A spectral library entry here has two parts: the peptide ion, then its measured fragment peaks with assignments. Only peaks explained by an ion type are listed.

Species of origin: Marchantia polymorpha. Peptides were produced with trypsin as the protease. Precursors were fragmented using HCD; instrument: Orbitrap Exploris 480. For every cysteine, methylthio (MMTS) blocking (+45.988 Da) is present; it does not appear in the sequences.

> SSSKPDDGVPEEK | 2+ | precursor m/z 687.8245
```text
129.102 -> 0.923 "y1-H2O"
130.086 -> 0.039 "y1-NH3"
147.077 -> 0.034 "a2"
147.112 -> 0.115 "y1"
157.061 -> 0.062 "b2-H2O"
198.124 -> 0.129 "internal-SK-H2O"
216.134 -> 0.481 "internal-SK"
227.102 -> 0.084 "internal-PE"
244.093 -> 0.068 "b3-H2O"
258.145 -> 0.171 "y2-H2O"
276.155 -> 0.208 "y2"
303.166 -> 0.048 "internal-SSK"
328.113 -> 0.045 "internal-PDD"
356.145 -> 0.123 "internal-PEE"
385.135 -> 0.049 "internal-PDDG"
456.209 -> 0.096 "internal-KPDD"
484.202 -> 0.148 "internal-PDDGV"
484.242 -> 0.051 "y4-H2O"
493.226 -> 0.045 "y9^2+"
502.250 -> 1.000 "y4"
557.274 -> 0.043 "y10^2+"
658.340 -> 0.085 "y6"
678.821 -> 0.054 "parent-H2O^2+"
717.301 -> 0.062 "b7"
774.327 -> 0.045 "b8"
873.395 -> 0.107 "b9"
985.444 -> 0.655 "y9"
1200.562 -> 0.048 "y11"
```
Certainty: 99%